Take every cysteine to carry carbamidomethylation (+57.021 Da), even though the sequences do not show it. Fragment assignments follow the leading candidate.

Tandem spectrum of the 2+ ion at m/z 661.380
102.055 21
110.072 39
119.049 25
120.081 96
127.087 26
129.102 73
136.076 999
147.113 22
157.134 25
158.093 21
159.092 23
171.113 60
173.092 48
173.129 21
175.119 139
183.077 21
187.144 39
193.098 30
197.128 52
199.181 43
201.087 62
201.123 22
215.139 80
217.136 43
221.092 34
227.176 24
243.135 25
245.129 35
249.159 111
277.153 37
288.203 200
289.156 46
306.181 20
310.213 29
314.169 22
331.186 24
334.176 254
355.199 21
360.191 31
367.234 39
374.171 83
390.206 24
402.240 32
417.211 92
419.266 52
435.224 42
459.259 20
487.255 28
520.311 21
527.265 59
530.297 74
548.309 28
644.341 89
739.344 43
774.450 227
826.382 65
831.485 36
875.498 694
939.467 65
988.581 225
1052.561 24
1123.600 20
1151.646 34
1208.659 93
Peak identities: 175.119 = y1+ | 288.203 = y2+ | 331.186 = y5++ | 774.450 = y6+ | 875.498 = y7+ | 988.581 = y8+ | 1151.646 = y9+ | 1208.659 = y10+ | 171.113 = b2+ | 334.176 = b3+ | 548.309 = b5+ | 158.093 = y1-NH3+ | 644.341 = y5-NH3+ | 530.297 = b5-H2O+ | 306.181 = a3+ | 520.311 = a5+ | 187.144 = int. IT-CO | 193.098 = int. GY-CO | 197.128 = int. IT-H2O | 215.139 = int. IT | 221.092 = int. GY | 243.135 = int. EI | 245.129 = int. PF | 249.159 = int. YI-CO | 277.153 = int. YI | 374.171 = int. PFE | 435.224 = int. GYIT | 459.259 = int. TLPF | 487.255 = int. LPFE | 102.055 = E immonium | 120.081 = F immonium | 136.076 = Y immonium
Top candidate: LGYITLPFEIR
Match probability: 0.99
Modified residues: none | Formula: C64H100N14O16 | Monoisotopic mass: 1320.7442 Da | Backbone bonds with an ion: 8 of 10 | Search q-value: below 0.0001 | Protein match: Uncharacterized protein (DPMN_034226, A0A9D4M8K8) | Residues: 51-61 | Neutral mass: 1320.745 Da | Order not shown by the fragments: P7-E9

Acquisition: The analysed material came from Dreissena polymorpha. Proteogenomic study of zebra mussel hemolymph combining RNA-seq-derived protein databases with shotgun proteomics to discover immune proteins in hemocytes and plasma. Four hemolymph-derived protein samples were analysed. For digestion, trypsin was used. The spectra were recorded on Q Exactive.